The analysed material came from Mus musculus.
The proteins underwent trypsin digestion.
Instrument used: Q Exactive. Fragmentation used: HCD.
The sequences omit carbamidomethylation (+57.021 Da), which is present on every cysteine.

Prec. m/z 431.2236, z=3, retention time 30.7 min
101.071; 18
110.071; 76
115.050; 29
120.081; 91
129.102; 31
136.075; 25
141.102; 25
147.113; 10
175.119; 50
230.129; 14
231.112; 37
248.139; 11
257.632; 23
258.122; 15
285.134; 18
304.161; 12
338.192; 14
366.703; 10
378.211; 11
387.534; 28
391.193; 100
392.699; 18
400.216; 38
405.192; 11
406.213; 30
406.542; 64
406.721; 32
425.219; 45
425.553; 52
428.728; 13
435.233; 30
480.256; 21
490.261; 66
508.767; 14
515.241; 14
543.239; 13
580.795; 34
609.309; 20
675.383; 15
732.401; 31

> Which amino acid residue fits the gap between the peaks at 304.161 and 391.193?
Gap of 87.032 observed, consistent with residue mass 87.032 for serine (S).

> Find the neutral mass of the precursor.
Taking the proton mass 1.00728 off the m/z and then multiplying by 3 gives 1290.649 Da.

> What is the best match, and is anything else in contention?
  QFFHK[+114.0429]VSER | almost certain, 99%

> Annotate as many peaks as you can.
101.071  a(1)
110.071  immonium H
120.081  immonium F
175.119  y(1)
248.139  a(2)
258.122  b(2)-18
285.134  FH internal
304.161  y(2)
366.703  y(5)^2+
391.193  y(3)
392.699  b(5)-18^2+
405.192  b(3)-18
425.219  precursor-18^3+
425.553  precursor-18^3+ M+1
435.233  y(6)^2+
490.261  y(4)
508.767  y(7)^2+
543.239  b(4)-17
732.401  y(5)